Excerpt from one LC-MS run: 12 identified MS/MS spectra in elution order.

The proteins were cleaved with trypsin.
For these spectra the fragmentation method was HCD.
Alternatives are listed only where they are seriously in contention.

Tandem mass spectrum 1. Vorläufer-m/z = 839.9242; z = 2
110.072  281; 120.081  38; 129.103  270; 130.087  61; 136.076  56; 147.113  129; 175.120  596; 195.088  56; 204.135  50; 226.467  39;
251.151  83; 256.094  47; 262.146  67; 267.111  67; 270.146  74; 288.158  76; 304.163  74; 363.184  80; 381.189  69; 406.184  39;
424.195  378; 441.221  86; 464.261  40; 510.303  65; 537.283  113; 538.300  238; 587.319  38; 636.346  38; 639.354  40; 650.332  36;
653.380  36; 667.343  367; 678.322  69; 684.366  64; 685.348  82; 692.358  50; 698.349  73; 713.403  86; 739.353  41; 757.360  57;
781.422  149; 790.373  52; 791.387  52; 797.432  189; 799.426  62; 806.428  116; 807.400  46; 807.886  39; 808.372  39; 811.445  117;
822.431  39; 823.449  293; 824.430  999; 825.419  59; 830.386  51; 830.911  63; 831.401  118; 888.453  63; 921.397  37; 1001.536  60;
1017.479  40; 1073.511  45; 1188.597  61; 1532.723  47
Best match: YRETQPLGTAAQTDK
Est. probability: 0.90
Calculated mass: 1677.8322 Da | Share of listed intensity explained: 17% | Bond coverage: 5 of 14
Peak assignments:
147.113 y1
363.184 y3
791.387 y8
1001.536 y10
678.322 b5
888.453 b7
1188.597 b11
1532.723 b14
129.103 y1-H2O
130.087 y1-NH3
757.360 b6-H2O
650.332 b12-NH3 2+
830.911 precursor-H2O 2+
831.401 precursor-NH3 2+
136.076 immonium Y

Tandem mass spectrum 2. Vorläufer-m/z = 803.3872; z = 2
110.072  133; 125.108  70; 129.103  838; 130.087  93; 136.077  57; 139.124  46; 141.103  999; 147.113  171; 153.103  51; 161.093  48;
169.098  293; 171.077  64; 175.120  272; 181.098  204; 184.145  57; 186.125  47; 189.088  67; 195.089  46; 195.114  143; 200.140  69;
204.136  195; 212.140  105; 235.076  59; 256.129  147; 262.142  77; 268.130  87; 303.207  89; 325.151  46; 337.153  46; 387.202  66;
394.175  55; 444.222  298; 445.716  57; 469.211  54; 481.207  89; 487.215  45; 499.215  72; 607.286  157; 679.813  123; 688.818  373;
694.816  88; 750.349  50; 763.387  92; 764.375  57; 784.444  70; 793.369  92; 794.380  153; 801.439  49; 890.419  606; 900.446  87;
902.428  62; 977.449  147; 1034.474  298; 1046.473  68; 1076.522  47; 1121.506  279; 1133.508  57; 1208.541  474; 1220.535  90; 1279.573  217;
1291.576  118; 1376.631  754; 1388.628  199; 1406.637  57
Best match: AKPTSSGSPWYGPDR
Est. probability: 0.99
Calculated mass: 1604.7583 Da | Share of listed intensity explained: 34% | Bond coverage: 11 of 14
Peak assignments:
175.120 y1
387.202 y3
444.222 y4
607.286 y5
793.369 y6
890.419 y7
445.716 y7 2+
977.449 y8
1034.474 y9
1121.506 y10
1208.541 y11
1406.637 y13
200.140 b2
1291.576 y12-H2O
1388.628 y13-H2O
694.816 y13-H2O 2+
794.380 precursor-H2O 2+
136.077 immonium Y

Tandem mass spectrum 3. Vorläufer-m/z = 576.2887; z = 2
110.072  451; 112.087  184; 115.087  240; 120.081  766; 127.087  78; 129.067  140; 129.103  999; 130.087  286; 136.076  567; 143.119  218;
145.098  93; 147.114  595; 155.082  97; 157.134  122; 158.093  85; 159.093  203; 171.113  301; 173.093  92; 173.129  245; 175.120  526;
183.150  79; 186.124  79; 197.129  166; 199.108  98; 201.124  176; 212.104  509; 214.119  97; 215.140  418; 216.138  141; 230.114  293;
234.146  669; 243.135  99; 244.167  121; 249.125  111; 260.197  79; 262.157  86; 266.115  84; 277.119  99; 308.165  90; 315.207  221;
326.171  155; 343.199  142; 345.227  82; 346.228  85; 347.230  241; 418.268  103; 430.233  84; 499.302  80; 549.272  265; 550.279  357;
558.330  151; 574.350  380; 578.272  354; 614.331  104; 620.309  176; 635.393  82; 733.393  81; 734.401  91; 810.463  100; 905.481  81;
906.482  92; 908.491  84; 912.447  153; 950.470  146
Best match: GADGSEYIALR
Est. probability: 0.90
Calculated mass: 1150.5619 Da | Share of listed intensity explained: 12% | Bond coverage: 4 of 10
Peak assignments:
175.120 y1
635.393 y5
908.491 y8
129.067 b2
158.093 y1-NH3
112.087 immonium R-NH3
136.076 immonium Y

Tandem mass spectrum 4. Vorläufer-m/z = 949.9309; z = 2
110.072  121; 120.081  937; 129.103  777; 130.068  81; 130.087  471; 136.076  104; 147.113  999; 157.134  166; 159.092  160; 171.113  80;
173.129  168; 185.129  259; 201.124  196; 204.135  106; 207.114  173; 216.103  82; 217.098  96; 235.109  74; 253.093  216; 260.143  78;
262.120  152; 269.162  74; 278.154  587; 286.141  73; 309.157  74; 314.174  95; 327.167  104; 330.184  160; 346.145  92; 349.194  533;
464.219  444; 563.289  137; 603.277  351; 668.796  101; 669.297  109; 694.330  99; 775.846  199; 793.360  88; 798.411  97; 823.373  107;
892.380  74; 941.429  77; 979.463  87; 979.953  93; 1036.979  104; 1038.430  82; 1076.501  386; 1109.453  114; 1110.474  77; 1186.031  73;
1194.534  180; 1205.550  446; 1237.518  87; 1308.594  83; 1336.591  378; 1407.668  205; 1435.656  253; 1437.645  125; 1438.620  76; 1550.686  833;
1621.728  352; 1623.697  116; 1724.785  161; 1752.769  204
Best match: LAEQAERYDEMVDAMK
Est. probability: 0.99
Calculated mass: 1897.8550 Da | Share of listed intensity explained: 67% | Bond coverage: 10 of 15
Peak assignments:
147.113 y1
278.154 y2
349.194 y3
464.219 y4
563.289 y5
694.330 y6
823.373 y7
793.360 y13 2+
185.129 b2
314.174 b3
798.411 b7
1076.501 b9
1205.550 b10
603.277 b10 2+
1336.591 b11
668.796 b11 2+
1435.656 b12
1550.686 b13
775.846 b13 2+
1621.728 b14
1752.769 b15
129.103 y1-H2O
130.087 y1-NH3
260.143 y2-H2O
157.134 a2
1308.594 a11
1407.668 a12
941.429 precursor-NH3 2+
286.141 internal VDA
346.145 internal MVD
136.076 immonium Y
669.297 b11 2+ iso1

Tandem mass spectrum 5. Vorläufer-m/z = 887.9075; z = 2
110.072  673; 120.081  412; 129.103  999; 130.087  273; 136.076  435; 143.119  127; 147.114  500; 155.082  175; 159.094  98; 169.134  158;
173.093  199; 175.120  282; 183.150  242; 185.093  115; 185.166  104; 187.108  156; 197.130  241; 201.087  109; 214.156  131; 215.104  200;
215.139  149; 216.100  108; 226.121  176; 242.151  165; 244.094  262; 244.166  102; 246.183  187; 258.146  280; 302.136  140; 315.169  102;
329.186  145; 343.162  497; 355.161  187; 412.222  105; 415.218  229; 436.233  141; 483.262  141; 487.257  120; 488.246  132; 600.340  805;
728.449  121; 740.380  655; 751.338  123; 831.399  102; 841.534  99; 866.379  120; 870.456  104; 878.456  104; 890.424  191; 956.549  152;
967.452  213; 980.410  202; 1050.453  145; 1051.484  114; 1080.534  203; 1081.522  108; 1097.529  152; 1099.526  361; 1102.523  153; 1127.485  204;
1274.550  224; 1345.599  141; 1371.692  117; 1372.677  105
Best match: SGIATAFFNDNNSSMAK
Est. probability: 0.99
Calculated mass: 1773.7992 Da | Share of listed intensity explained: 30% | Bond coverage: 10 of 16
Peak assignments:
147.114 y1
436.233 y4
751.338 y7
866.379 y8
980.410 y9
1127.485 y10
1274.550 y11
1345.599 y12
258.146 b3
329.186 b4
129.103 y1-H2O
130.087 y1-NH3
412.222 b5-H2O
483.262 b6-H2O
242.151 internal GIA
120.081 immonium F

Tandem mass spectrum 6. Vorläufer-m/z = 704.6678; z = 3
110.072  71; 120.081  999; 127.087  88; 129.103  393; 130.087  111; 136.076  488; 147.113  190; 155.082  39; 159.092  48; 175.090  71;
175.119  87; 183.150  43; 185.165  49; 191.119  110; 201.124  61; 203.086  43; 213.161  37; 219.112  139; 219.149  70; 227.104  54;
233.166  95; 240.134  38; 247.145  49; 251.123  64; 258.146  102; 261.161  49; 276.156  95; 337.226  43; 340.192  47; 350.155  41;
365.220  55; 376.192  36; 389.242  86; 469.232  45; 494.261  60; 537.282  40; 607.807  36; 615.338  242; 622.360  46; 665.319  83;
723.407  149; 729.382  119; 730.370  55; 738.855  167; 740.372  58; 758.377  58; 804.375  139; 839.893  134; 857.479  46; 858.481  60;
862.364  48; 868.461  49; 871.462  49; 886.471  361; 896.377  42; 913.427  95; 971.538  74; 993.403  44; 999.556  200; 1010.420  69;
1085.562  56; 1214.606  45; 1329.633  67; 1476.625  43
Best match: VFEVSLADLQNDEDQAYR
Est. probability: 0.90
Calculated mass: 2110.9807 Da | Share of listed intensity explained: 29% | Bond coverage: 6 of 17
Peak assignments:
175.119 y1
537.282 y4
896.377 y7
1010.420 y8
247.145 b2
376.192 b3
993.403 y8-NH3
1085.562 b10-NH3
219.149 a2
120.081 immonium F
136.076 immonium Y

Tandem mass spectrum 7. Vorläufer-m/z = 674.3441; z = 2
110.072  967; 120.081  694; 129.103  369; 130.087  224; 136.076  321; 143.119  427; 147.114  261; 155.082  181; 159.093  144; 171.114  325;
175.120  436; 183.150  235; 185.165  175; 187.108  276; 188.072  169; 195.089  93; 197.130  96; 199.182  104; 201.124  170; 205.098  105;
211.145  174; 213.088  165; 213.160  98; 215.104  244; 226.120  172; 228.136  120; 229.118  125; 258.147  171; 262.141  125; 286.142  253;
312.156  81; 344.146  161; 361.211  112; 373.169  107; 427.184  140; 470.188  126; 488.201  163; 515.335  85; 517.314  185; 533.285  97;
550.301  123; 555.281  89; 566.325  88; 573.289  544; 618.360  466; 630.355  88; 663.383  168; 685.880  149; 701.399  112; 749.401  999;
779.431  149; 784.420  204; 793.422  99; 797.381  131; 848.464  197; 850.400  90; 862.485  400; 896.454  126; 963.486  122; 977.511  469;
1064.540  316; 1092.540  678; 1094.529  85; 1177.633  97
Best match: DVAVLDAMLESGK
Est. probability: 0.90
Calculated mass: 1346.6752 Da | Share of listed intensity explained: 15% | Bond coverage: 5 of 12
Peak assignments:
147.114 y1
850.400 y8
963.486 y9
215.104 b2
286.142 b3
129.103 y1-H2O
130.087 y1-NH3
797.381 b8-H2O
187.108 a2
258.147 a3

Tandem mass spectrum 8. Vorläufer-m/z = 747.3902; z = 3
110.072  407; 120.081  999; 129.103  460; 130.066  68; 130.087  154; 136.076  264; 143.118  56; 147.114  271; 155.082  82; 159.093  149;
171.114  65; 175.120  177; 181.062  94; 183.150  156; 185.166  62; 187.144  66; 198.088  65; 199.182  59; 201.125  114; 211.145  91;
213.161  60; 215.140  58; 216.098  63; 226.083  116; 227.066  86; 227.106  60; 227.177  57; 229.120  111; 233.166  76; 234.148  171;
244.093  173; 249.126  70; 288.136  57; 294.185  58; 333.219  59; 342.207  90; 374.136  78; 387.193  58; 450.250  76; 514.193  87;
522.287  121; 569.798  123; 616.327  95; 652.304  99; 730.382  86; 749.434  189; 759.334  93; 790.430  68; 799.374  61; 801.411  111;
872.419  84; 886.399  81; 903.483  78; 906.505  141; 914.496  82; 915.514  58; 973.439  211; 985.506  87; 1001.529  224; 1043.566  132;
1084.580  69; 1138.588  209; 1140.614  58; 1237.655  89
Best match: QDFGTIDILVHSLANGPEVSK
Est. probability: 0.99
Calculated mass: 2239.1485 Da | Share of listed intensity explained: 62% | Bond coverage: 11 of 20
Peak assignments:
147.114 y1
234.148 y2
333.219 y3
616.327 y6
730.382 y7
801.411 y8
914.496 y9
1001.529 y10
1138.588 y11
569.798 y11 2+
1237.655 y12
244.093 b2
129.103 y1-H2O
130.087 y1-NH3
226.083 b2-H2O
227.066 b2-NH3
374.136 b3-NH3
759.334 b7-H2O
872.419 b8-H2O
985.506 b9-H2O
1084.580 b10-H2O
216.098 a2
155.082 internal GP
185.166 internal LV-CO
187.144 internal TI-CO
199.182 internal IL-CO
201.125 internal SL
213.161 internal LV
215.140 internal TI
227.177 internal IL
229.120 internal ID
110.072 immonium H
120.081 immonium F

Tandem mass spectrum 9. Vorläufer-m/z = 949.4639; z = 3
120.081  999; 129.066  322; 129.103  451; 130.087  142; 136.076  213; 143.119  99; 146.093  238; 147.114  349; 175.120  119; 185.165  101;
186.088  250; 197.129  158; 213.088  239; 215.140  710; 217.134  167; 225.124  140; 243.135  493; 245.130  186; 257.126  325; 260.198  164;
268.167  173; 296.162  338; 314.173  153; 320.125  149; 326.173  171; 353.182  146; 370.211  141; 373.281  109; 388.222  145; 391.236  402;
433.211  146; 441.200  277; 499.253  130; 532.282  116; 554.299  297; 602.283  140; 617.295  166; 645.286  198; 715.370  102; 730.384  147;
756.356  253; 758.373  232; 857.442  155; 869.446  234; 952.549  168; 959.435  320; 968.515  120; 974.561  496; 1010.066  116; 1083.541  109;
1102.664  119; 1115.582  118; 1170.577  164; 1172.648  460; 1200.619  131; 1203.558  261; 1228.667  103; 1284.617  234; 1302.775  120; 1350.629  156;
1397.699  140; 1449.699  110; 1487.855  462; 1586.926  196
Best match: DKLVDDSGEPFFVLNSDVISDYPFK
Est. probability: 0.99
Calculated mass: 2845.3698 Da | Share of listed intensity explained: 35% | Bond coverage: 13 of 24
Peak assignments:
147.114 y1
391.236 y3
554.299 y4
756.356 y6
869.446 y7
968.515 y8
1083.541 y9
1170.577 y10
1284.617 y11
1397.699 y12
959.435 b9
1203.558 b11
602.283 b11 2+
1350.629 b12
1449.699 b13
129.103 y1-H2O
130.087 y1-NH3
120.081 immonium F
136.076 immonium Y

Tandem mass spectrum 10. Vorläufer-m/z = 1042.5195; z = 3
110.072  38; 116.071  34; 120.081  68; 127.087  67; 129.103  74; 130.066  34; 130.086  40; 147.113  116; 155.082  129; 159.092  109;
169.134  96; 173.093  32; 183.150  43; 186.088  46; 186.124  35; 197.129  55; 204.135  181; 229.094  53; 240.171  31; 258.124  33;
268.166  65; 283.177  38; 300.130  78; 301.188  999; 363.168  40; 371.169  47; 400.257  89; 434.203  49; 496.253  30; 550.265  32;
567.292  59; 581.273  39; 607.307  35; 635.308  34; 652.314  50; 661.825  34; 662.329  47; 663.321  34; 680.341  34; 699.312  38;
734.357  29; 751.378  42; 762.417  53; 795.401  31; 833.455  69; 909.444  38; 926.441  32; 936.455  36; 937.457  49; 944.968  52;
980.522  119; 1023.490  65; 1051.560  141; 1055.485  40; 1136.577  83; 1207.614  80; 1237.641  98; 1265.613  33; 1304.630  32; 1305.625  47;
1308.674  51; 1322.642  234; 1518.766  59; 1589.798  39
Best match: GPIENLFDHIADPVANNAWAFATNFVPGK
Est. probability: 0.99
Calculated mass: 3124.5407 Da | Share of listed intensity explained: 88% | Bond coverage: 18 of 28
Peak assignments:
147.113 y1
204.135 y2
301.188 y3
400.257 y4
762.417 y7
833.455 y8
980.522 y9
1051.560 y10
1237.641 y11
1308.674 y12
155.082 b2
268.166 b3
1023.490 b9
1136.577 b10
1207.614 b11
1322.642 b12
661.825 b12 2+
1518.766 b14
1589.798 b15
795.401 b15 2+
909.444 b17 2+
944.968 b18 2+
129.103 y1-H2O
130.086 y1-NH3
186.124 y2-H2O
283.177 y3-H2O
607.307 b6-NH3
1304.630 b12-H2O
1305.625 b12-NH3
751.378 b14-NH3 2+
936.455 b18-NH3 2+
127.087 a2
240.171 a3
169.134 internal PV-CO
173.093 internal AT
186.088 internal AN
197.129 internal PV
229.094 internal NN
258.124 internal AW
300.130 internal ANN
363.168 internal TNF
371.169 internal ANNA
434.203 internal FATN
496.253 internal PVANN
567.292 internal PVANNA
110.072 immonium H
120.081 immonium F
159.092 immonium W
662.329 b12 2+ iso1

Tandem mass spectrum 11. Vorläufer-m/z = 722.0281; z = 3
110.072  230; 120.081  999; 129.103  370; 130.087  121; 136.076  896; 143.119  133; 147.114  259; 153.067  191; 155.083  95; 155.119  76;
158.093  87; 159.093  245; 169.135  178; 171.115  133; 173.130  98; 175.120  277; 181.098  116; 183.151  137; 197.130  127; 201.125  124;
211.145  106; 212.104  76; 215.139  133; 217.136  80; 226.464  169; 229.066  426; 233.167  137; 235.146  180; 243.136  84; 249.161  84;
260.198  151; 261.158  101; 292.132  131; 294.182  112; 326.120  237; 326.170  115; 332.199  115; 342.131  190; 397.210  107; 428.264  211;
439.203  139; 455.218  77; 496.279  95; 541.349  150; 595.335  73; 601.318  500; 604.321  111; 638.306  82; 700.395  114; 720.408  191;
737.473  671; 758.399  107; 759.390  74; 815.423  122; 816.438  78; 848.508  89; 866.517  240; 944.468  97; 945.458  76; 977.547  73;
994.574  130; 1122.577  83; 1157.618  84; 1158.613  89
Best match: VYPLDAVFDSLEDVPEDIK
Est. probability: 0.90
Calculated mass: 2163.0623 Da | Share of listed intensity explained: 41% | Bond coverage: 7 of 18
Peak assignments:
147.114 y1
260.198 y2
601.318 y5
700.395 y6
815.423 y7
944.468 y8
758.399 b7
129.103 y1-H2O
130.087 y1-NH3
235.146 a2
332.199 a3
326.170 internal PLD
342.131 internal PED
397.210 internal PLDA
455.218 internal PEDI
496.279 internal PLDAV
120.081 immonium F
136.076 immonium Y

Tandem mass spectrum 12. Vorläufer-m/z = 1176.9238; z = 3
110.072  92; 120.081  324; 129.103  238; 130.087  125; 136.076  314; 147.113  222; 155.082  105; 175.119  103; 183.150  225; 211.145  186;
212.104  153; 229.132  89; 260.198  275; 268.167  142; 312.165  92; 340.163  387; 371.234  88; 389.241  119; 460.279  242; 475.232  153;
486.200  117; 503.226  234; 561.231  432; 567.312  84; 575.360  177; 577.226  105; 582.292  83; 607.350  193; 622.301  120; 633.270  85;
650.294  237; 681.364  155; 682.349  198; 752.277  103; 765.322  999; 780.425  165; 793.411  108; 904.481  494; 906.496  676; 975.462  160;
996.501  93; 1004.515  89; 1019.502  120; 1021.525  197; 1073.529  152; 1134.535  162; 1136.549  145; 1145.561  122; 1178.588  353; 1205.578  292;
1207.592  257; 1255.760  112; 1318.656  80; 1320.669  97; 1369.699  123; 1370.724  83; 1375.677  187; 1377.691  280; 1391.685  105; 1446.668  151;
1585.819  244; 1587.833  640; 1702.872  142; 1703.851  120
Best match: VAGGPLGEITDPLYPGGSFDPLGLADDPEAFAELK
Est. probability: 0.90
Calculated mass: 3527.7348 Da | Share of listed intensity explained: 38% | Bond coverage: 14 of 34
Peak assignments:
147.113 y1
260.198 y2
389.241 y3
460.279 y4
607.350 y5
904.481 y8
1019.502 y9
1134.535 y10
1205.578 y11
1318.656 y12
1375.677 y13
1585.819 y15
793.411 y15 2+
1073.529 y21 2+
681.364 b8
129.103 y1-H2O
130.087 y1-NH3
371.234 y3-H2O
212.104 internal GGP
268.167 internal GPL
561.231 internal PGGSFD
567.312 internal PLGLAD
120.081 immonium F
136.076 immonium Y